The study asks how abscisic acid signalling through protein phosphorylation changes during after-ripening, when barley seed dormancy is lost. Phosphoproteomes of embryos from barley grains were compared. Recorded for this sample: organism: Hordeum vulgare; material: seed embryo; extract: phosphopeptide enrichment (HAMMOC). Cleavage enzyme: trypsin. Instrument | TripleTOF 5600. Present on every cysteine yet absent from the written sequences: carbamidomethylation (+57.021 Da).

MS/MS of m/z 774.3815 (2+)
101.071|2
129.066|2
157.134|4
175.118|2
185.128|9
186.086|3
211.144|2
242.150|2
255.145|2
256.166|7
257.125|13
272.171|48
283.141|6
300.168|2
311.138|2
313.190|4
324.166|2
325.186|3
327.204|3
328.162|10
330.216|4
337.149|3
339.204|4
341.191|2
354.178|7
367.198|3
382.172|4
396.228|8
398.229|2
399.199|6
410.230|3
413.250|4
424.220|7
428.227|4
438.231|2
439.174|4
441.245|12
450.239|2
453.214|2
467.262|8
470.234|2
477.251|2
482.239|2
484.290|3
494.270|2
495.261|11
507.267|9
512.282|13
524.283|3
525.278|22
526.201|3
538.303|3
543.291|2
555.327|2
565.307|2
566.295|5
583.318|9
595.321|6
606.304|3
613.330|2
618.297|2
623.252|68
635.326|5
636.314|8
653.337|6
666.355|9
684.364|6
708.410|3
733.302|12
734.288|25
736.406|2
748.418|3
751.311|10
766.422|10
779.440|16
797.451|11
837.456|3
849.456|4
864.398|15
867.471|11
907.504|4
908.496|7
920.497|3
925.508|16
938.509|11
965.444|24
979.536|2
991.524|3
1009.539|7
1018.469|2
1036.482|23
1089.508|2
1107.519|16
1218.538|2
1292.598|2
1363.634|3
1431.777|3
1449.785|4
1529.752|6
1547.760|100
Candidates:
- LAAGQAATIQPSS(ph)PR - 98%
Theoretical neutral mass: 1546.7505 Da
Error: -1.3 ppm
Backbone bonds with an ion: 13 of 14
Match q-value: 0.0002
Precursor neutral mass: 1546.748 Da
Order not shown by the fragments: L1-A2
Explained peaks:
* 1547.760 = precursor
* 623.252 = y5
* 272.171 = y2
* 734.288 = y6-NH3
* 965.444 = y8
* 1036.482 = y9
* 525.278 = y5-H3PO4
* 779.440 = b9-H2O
* 925.508 = b10
* 1107.519 = y10
* 864.398 = y7
* 257.125 = AGQ internal
* 512.282 = b6
* 441.245 = b5
* 733.302 = y6-H2O
* 938.509 = y9-H3PO4
* 495.261 = b6-NH3
* 867.471 = y8-H3PO4
* 797.451 = b9
* 328.162 = AAGQ internal
* 766.422 = y7-H3PO4
* 751.311 = y6
* 583.318 = b7
* 666.355 = b8-H2O
* 185.128 = b2
* 1009.539 = y10-H3PO4
* 256.166 = b3
* 424.220 = b5-NH3
* 684.364 = b8
* 653.337 = y6-H3PO4
* 566.295 = b7-NH3
* 339.204 = IQP internal
* 907.504 = b10-H2O
* 413.250 = a5
* 428.227 = y4-H3PO4
* 439.174 = y3
* 313.190 = b4
* 157.134 = a2
* 484.290 = a6
* 186.086 = GQ internal
* 526.201 = y4
* 1363.634 = y13
* 242.150 = IQ internal
* 1018.469 = y9-H2O
* 341.191 = y3-H3PO4
* 1292.598 = y12
* 555.327 = a7
* 618.297 = y11^2
* 129.066 = AG internal
* 101.071 = imm. Q
* 255.145 = y2-NH3
* 1089.508 = y10-H2O
* 565.307 = b7-H2O
* 175.118 = y1
* 494.270 = b6-H2O